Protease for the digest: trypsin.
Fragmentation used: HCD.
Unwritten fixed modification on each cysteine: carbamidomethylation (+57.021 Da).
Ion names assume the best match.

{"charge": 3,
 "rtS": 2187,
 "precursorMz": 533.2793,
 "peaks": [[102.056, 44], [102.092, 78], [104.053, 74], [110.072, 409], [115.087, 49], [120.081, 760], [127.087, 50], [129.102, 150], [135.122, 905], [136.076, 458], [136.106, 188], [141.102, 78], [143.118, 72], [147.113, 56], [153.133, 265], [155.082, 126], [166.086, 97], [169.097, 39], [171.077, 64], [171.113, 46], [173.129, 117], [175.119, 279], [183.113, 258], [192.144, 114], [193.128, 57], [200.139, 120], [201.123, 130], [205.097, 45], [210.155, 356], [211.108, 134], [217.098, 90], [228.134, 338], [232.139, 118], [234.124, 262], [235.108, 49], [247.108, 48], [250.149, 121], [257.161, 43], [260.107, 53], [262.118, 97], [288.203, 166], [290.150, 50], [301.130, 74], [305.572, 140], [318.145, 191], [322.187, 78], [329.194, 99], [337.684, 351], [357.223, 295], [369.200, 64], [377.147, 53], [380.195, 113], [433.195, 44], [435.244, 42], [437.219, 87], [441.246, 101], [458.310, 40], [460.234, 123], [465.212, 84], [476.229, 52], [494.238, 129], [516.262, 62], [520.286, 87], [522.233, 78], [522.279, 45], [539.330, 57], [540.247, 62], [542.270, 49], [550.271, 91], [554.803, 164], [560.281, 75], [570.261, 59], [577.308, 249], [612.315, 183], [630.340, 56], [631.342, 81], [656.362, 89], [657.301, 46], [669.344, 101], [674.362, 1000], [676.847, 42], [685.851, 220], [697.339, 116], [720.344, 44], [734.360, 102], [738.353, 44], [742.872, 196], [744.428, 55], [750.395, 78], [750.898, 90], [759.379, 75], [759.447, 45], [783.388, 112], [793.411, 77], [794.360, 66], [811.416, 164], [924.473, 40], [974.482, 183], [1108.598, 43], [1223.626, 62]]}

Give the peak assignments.
674.362,y6
135.122,y1-H2O
120.081,imm(F)
136.076,imm(Y)
110.072,imm(H)
210.155,y2
337.684,y6++
228.134,b2
357.223,y3
153.133,y1
234.124,internal NF-CO
577.308,y5
685.851,y11++
742.872,y12++
318.145,internal PGY
136.106,y1-NH3
974.482,y8
612.315,y10++
811.416,y7
554.803,y9++
211.108,b2-NH3
155.082,internal PG
250.149,internal DK[+6.0201]
200.139,a2
192.144,y2-H2O
734.360,y12-NH3++
262.118,internal NF
550.271,internal DK[+6.0201]YH
520.286,y4
465.212,internal PGYF
522.233,internal PGYFG
560.281,y5-NH3
301.130,internal YH
1223.626,y10
193.128,y2-NH3
377.147,internal NFD
127.087,internal PG-CO
205.097,internal FG
1108.598,y9
435.244,internal K[+6.0201]YH
676.847,y11-H2O++
924.473,b7

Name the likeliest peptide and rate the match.
INFDK[+6.0201]YHPGYFGK[+6.0201] (confidence 99%)